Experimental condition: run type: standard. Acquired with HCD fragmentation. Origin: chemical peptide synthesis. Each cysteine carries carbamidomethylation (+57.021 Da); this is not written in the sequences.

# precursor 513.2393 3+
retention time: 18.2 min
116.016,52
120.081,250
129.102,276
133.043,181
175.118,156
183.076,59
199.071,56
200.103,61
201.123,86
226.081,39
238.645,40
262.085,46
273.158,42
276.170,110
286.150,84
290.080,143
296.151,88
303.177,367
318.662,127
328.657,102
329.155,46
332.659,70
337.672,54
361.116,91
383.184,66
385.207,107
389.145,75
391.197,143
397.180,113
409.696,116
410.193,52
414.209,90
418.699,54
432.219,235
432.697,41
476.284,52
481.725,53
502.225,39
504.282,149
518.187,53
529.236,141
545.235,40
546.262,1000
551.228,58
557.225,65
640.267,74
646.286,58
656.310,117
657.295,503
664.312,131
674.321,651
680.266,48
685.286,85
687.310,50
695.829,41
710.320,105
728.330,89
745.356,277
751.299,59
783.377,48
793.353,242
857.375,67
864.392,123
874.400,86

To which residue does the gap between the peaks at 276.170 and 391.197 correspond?
The step is 115.027; aspartate (D) has residue mass 115.027 and matches it.

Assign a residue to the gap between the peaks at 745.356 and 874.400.
Taking the difference yields 129.044, in agreement with glutamate (E), residue mass 129.043.

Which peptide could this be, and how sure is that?
FKDICEAQNEQR
Chance of being right: 98%

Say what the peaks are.
y1 (175.12), y2 (303.18), y3 (432.22), y4 (546.26), y5 (674.32), y6 (745.36), y7 (874.40), b2 (276.17), b3 (391.20), b4 (504.28), b5 (664.31), b5^2 (332.66), b6 (793.35), b6^2 (397.18), b7 (864.39), b7^2 (432.70), y2-NH3 (286.15), y3-H2O (414.21), y4-NH3 (529.24), y5-H2O (656.31), y5-NH3 (657.30), y5-H2O^2 (328.66), y5-NH3^2 (329.16), y6-NH3 (728.33), y7-NH3 (857.38), y11-NH3^2 (687.31), b9-NH3^2 (545.24), a4 (476.28), int AQ (200.10), int CE-CO (262.09), int CE (290.08), int CEA (361.12), int DIC (389.15), int DICE (518.19), immonium F (120.08), immonium C(cam) (133.04)